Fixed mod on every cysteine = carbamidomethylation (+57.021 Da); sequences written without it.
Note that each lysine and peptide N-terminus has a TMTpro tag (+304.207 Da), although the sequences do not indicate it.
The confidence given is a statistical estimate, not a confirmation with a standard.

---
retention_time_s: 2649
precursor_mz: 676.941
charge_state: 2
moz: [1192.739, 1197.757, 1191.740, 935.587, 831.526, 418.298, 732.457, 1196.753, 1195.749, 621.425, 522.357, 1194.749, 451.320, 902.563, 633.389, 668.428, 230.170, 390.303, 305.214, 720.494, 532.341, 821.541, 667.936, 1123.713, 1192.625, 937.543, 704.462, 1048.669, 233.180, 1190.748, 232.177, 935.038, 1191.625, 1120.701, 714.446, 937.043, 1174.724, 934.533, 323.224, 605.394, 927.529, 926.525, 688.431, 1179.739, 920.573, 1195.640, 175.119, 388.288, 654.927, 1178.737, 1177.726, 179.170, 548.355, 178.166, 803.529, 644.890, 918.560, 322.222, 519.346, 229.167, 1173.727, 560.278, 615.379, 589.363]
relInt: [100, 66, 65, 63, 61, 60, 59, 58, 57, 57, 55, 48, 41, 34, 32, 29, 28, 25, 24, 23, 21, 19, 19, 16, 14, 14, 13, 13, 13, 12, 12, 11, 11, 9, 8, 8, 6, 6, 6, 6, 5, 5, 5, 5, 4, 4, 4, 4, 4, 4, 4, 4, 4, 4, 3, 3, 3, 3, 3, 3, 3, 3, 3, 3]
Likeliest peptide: INTVVAK [0.99]
Modified residues: only the fixed ones; Formula: C49[13C]14H111N11[15N]4O16; Explained intensity: 50%; Backbone bonds with an ion: 6 of 6; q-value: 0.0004; From protein: Reticulon-1 (Rtn1, Q8K0T0); Protein's organism: Mus musculus; Observed mass: 1351.867 Da; Order taken from the database: none
Ions assigned: 935.587 [y6], 831.526 [b5], 418.298 [b1], 732.457 [b4], 621.425 [y3], 522.357 [y2], 451.320 [y1], 902.563 [b6], 633.389 [b3], 668.428 [prec-NH3(2+)], 390.303 [a1], 305.214 [tag ion], 720.494 [y4], 532.341 [b2], 821.541 [y5], 667.936 [prec-H2O(2+)], 704.462 [a4], 714.446 [b4-H2O], 605.394 [a3], 803.529 [y5-H2O], 918.560 [y6-NH3], 615.379 [b3-H2O]

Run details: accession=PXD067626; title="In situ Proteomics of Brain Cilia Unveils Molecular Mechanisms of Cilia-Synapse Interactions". organism=Mus musculus. Sample conditions: extract: streptavidin-enriched biotinylated proteins; fraction: fraction 10. Digested with trypsin. Fragmentation: HCD.